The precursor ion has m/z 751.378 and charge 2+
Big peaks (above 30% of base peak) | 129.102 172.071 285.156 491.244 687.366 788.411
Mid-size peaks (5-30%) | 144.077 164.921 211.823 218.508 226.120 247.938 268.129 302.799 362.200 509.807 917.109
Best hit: NGIVNTDTPVETNK 90%
Modified residues: none; Elemental formula: C62H104N18O25; Calculated monoisotopic mass: 1500.7420 Da; Cleavages seen: 6 of 13; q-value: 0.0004; Measured neutral mass: 1500.741 Da
Interpreted peaks:
362.200	y3
491.244	y4
687.366	y6
788.411	y7
172.071	b2
285.156	b3
129.102	y1-18
268.129	b3-17
144.077	a2

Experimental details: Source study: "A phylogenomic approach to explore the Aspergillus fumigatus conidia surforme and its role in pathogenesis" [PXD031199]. Recorded for this sample: material: conidial surface peptides (trypsin shaving); medium: potato dextrose agar. Protease: trypsin. MS/MS acquired on Q Exactive HF.